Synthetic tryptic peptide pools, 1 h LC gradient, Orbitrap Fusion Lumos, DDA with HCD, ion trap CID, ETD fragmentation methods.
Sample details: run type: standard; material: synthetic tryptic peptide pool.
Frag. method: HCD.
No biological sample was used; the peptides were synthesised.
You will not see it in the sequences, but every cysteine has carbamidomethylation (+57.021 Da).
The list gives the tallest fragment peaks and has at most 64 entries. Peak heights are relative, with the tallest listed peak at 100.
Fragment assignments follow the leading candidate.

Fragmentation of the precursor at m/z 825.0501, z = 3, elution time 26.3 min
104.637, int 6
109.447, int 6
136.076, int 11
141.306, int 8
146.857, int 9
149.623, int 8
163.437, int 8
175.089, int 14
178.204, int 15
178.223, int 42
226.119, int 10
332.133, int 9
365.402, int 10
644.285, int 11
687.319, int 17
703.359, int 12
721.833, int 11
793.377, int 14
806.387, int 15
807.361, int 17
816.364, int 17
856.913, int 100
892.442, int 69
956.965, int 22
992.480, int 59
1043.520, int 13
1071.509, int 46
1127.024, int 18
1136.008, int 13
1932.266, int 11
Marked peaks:
y16++: 687.32
y19++ +PLE: 856.91
y20++ +A: 892.44
y21++ +E: 956.97
y22++ +A: 992.48
y24++ +GT: 1071.51
y25++ +E: 1136.01
b3+ +MAE: 332.13
y25-H2O++: 1127.02
a2+: 175.09
Assignment: MAEGTAEAPLENGGGGDSGAGALERGV (highly likely)
Chemical formula: C99H161N31O41S
Explained intensity: 59%
Bonds covered: 7 of 26
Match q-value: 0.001
Observed mass: 2472.128 Da
Termini: one end was not made by the enzyme